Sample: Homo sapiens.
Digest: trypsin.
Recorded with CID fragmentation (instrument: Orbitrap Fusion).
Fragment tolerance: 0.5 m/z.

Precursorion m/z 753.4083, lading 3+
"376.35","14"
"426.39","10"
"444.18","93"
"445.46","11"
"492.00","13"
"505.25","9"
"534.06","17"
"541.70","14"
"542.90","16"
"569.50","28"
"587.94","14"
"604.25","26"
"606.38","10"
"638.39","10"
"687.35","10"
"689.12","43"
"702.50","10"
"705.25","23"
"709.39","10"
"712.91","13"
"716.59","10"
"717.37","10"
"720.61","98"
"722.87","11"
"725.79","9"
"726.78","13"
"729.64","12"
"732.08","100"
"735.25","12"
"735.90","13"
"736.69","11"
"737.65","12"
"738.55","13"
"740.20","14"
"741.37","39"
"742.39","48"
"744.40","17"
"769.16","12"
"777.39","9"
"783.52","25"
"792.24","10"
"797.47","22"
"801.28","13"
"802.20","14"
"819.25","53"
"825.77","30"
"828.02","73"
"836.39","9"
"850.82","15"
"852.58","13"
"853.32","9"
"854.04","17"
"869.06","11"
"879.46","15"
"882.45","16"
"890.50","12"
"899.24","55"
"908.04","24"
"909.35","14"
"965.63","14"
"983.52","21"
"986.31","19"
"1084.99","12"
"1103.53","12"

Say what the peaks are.
720.61: b11 2+; 444.18: y4; 828.02: b13 2+; 819.25: y7; 569.50: b9-H2O 2+; 604.25: y5; 783.52: b5; 908.04: b14 2+; 705.25: y6; 983.52: b7; 587.94: y10 2+; 965.63: y17 2+ or b7-H2O; 801.28: y7-H2O; 738.55: y13 2+; 1103.53: y9; 638.39: y11 2+; 777.39: b12 2+

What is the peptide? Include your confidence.
(tmt)-VLELVSITANK(ac)NTC(cam)PGDR - secure, 99%